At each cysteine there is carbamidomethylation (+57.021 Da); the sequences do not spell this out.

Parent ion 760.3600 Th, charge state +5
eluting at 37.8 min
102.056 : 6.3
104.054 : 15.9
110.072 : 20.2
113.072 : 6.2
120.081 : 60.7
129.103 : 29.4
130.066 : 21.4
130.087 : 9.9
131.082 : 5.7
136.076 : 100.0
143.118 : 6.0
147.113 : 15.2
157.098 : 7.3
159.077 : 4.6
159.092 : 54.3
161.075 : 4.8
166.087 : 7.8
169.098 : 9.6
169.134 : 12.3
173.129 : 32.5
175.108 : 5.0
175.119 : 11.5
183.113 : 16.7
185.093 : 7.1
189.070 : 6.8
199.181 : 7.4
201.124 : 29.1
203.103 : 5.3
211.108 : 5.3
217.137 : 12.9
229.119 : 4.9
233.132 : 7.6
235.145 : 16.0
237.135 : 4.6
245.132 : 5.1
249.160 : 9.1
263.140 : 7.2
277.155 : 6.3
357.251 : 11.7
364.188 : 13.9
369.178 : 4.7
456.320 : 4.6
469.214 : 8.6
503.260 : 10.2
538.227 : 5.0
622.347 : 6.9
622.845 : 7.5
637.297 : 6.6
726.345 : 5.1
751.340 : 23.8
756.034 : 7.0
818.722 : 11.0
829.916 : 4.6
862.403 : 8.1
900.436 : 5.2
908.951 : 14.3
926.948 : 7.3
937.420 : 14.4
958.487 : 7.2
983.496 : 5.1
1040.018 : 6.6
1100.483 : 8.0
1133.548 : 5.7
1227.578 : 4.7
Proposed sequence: HVGDEVNWYLMGMGNEIDLHTVHFHGHSFQYK, good
Molecular formula: C172H241N47O48S2
Calculated mass: 3796.7304 Da
Explained intensity: 70%
Backbone bonds with an ion: 12 of 31
Neutral mass: 3796.764 Da
Order not shown by the fragments: H1-V2, G3-E5, G12-M13, G14-E16, D18-Y31
What each peak is: 102.056 = imm E, 104.054 = imm M, 110.072 = imm H, 120.081 = imm F, 129.103 = y1-H2O, 130.087 = y1-NH3, 136.076 = imm Y, 147.113 = y1, 157.098 = int. VG, 159.092 = imm W, 161.075 = int. MG-CO, 173.129 = int. TV-CO, 183.113 = int. TV-H2O, 189.070 = int. MG, 201.124 = int. TV, 211.108 = y3-NH3^2, 217.137 = int. LM-CO, 229.119 = int. EV, 237.135 = b2, 245.132 = int. LM, 249.160 = int. YL-CO, 277.155 = int. YL, 469.214 = b8^2, 538.227 = b5, 637.297 = b6, 751.340 = b7, 756.034 = y19^3, 818.722 = y21^3, 862.403 = y22^3, 926.948 = y15^2, 937.420 = b8, 983.496 = y16^2, 1100.483 = b9, 1133.548 = y19^2, 1227.578 = y21^2

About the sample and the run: The sample originates from Homo sapiens. Experimental condition: material: blood plasma. Peptides were fragmented with HCD.